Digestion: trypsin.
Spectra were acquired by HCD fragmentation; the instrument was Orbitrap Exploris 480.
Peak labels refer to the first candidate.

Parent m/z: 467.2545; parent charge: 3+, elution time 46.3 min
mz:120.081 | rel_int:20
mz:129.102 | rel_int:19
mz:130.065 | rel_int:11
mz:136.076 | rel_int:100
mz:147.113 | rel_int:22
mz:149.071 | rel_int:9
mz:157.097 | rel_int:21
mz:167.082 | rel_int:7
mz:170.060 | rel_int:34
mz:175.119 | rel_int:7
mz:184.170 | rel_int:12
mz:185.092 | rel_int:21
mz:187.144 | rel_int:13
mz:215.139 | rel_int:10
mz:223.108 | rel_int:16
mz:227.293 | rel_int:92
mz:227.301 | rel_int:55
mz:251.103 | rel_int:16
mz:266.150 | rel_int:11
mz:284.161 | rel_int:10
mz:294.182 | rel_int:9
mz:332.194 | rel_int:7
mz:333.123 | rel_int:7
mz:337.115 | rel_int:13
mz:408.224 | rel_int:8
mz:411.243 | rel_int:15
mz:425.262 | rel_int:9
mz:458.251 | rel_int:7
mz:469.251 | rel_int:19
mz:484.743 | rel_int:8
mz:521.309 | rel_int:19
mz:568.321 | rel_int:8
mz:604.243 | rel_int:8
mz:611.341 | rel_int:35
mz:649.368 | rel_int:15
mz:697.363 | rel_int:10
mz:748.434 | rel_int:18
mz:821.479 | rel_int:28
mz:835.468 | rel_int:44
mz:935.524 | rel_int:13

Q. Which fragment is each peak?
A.
y1 +R: 175.119
y3 +HI: 425.262
y4 +W: 611.341
y6 +PL: 821.479
y6^2+: 411.243
y7 +N: 935.524
b2 +YS: 251.103
a2: 223.108
immonium Y: 136.076

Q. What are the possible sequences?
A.
1) YSTINPLWHIR (confidence 99%)

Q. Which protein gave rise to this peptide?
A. Glycosyltransferase 8 domain-containing protein 2 (GLT8D2, Q9H1C3), residues 281 to 291.

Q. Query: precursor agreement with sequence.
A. Compared with the calculated m/z (467.2542), the error amounts to +0.6 ppm.

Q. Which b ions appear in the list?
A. b2.